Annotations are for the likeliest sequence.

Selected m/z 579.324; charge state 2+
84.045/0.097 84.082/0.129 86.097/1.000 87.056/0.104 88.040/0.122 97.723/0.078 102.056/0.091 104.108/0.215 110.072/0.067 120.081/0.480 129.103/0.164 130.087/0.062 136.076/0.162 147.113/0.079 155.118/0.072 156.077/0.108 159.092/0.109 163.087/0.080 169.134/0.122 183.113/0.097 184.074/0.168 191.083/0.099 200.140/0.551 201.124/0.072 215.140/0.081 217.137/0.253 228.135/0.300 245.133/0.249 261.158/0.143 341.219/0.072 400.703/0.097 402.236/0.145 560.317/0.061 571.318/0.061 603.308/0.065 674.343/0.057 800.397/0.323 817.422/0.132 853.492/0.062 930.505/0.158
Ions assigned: 147.113 = y1 | 261.158 = y2 | 560.317 = y4 | 817.422 = y6 | 930.505 = y7 | 228.135 = b2 | 341.219 = b3 | 129.103 = y1-H2O | 130.087 = y1-NH3 | 800.397 = y6-NH3 | 400.703 = y6-NH3^2 | 87.056 = a1 | 200.140 = a2 | 84.045 = imm E-H2O | 84.082 = imm K-NH3 | 86.097 = imm L/I | 102.056 = imm E | 159.092 = imm W
Proposed peptides:
  NLIQEWLNK | 0.99
Mods: none | Molecular formula: C53H84N14O15 | Monoisotopic mass: 1156.6241 Da | Matched intensity: 56% | Bonds covered: 5 of 8 | Protein match: alkaline phosphatase (NEMVEDRAFT_v1g162264, A7RSL3) | Protein positions: 258-266 | Taxon: Nematostella vectensis | Neutral mass: 1156.633 Da

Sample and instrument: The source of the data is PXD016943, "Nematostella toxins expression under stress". The sample originates from Nematostella vectensis. Experimental condition: material: whole polyps (3 females pooled); strain: North Carolina population; treatment: control (20 °C, normal conditions). Enzymatic digestion was performed using trypsin. Fragmentation: HCD; instrument: Q Exactive.